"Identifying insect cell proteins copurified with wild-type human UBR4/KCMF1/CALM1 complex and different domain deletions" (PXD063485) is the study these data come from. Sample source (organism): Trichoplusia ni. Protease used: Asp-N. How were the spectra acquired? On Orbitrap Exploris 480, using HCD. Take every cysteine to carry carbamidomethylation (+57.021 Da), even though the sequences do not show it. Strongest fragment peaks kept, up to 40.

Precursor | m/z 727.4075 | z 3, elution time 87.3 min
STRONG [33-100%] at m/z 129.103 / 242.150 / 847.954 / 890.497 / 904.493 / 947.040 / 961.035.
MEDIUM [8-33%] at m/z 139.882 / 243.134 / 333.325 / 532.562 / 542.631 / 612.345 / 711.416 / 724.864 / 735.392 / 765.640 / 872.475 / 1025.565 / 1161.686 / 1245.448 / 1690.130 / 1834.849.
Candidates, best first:
  DRINIVSQQSTARPGAIIQL	0.90
Formula: C93H162N30O30
Theoretical neutral mass: 2179.2073 Da
Matched intensity: 47%
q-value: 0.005
Source protein: DmX-like protein 2 isoform X1 (LOC113503468, A0A7E5WLM7)
Location: 839-858
Species: Trichoplusia ni
Observed mass: 2179.201 Da
Identified fragments:
y_2-H2O 242.15
y_2-NH3 243.13
b_5 612.35
b_6 711.42
b_13²⁺ 735.39
b_16²⁺ 847.95
b_17²⁺ 904.49
b_18²⁺ 961.04